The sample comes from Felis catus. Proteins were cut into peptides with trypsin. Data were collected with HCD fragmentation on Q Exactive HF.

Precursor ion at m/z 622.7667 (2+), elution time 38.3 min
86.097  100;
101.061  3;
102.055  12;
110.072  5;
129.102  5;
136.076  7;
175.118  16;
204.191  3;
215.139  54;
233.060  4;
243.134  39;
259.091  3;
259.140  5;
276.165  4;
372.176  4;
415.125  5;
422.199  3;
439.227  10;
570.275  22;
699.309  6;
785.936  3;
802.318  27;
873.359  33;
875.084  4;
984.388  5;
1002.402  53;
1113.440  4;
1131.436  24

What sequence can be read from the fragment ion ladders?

The precursor ion (m/z 622.7667, charge 2+) has a neutral mass of 1243.519 Da.

y series, C-terminal residue first, counted from water plus a proton (19.018):
y1 175.118: +156.100 = R
y2 276.165: +101.047 = T
y3 439.227: +163.062 = Y
y4 570.275: +131.048 = M
y5 699.309: +129.034 = E
y6 802.318: +103.009 = C
y7 873.359: +71.041 = A
y8 1002.402: +129.043 = E
y9 1131.436: +129.034 = E
The gap from the last y ion to the whole peptide (MH+) is 113.09, which corresponds to L/I

The b ladder begins at 1.007 (a proton) and is read from the N-terminus:
b2 243.134: +242.127 = possibly E + L/I, or K + N
b3 372.176: +129.042 = E

Matched to IEEACEMYTR, 1243.521 Da calc. The ladders do not distinguish L from I.

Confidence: 99%
Ion assignments: 175.12: y1, 276.17: y2, 439.23: y3, 570.28: y4, 699.31: y5, 802.32: y6, 873.36: y7, 1002.40: y8, 1131.44: y9, 243.13: b2, 372.18: b3, 259.14: y2-17, 422.20: y3-17, 984.39: y8-18, 1113.44: y9-18, 215.14: a2, 233.06: CE internal, 259.09: EE internal, 86.10: imm(L/I), 102.06: imm(E), 136.08: imm(Y)